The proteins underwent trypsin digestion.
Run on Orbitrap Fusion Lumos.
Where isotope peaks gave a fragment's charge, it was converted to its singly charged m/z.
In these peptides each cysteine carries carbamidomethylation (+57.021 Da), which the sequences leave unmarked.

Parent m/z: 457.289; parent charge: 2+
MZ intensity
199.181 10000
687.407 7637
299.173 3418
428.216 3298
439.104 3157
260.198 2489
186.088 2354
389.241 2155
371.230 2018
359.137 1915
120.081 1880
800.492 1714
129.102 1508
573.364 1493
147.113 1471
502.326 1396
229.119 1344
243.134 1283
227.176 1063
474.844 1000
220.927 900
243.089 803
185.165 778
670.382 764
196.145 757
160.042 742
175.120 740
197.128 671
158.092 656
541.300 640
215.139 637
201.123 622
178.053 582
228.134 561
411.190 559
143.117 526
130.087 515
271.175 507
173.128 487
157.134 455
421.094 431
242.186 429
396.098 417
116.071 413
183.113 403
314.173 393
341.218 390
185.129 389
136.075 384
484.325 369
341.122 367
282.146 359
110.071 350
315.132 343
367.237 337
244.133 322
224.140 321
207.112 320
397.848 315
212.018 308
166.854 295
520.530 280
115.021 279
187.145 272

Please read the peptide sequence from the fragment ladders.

Precursor: m/z 457.289; charge: 2+; neutral mass: 912.563 Da.

Reading from the C-terminal end, the y series starts at water plus a proton (19.018):
y1 147.113: +128.095 = K
y2 260.198: +113.085 = L/I
y3 389.241: +129.043 = E
y4 502.326: +113.085 = L/I
y5 573.364: +71.038 = A
y6 687.407: +114.043 = N
y7 800.492: +113.085 = L/I
Taking the last y ion from MH+ leaves 113.08 = L/I

With a proton (1.007) as the starting point, the b ladder from the N-terminus reads:
b2 227.176: +226.169 = maybe L/I + L/I
b3 341.218: +114.042 = N

Match: LINAIELK, calculated mass 912.564 Da. The steps do not tell L from I, so the letters chosen there are not shown by the ladders.

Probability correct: 99%
Assigned peaks: 199.181 -> a2 | 687.407 -> y6 | 299.173 -> internal INA | 428.216 -> internal NAIE | 260.198 -> y2 | 186.088 -> internal NA | 389.241 -> y3 | 371.230 -> y3-H2O | 800.492 -> y7 | 129.102 -> y1-H2O | 573.364 -> y5 | 147.113 -> y1 | 502.326 -> y4 | 243.134 -> internal IE | 227.176 -> b2 | 670.382 -> y6-NH3 | 158.092 -> internal NA-CO | 215.139 -> internal IE-CO | 228.134 -> internal IN | 130.087 -> y1-NH3 | 157.134 -> internal AI-CO | 242.186 -> y2-H2O | 314.173 -> internal AIE | 341.218 -> b3 | 185.129 -> internal AI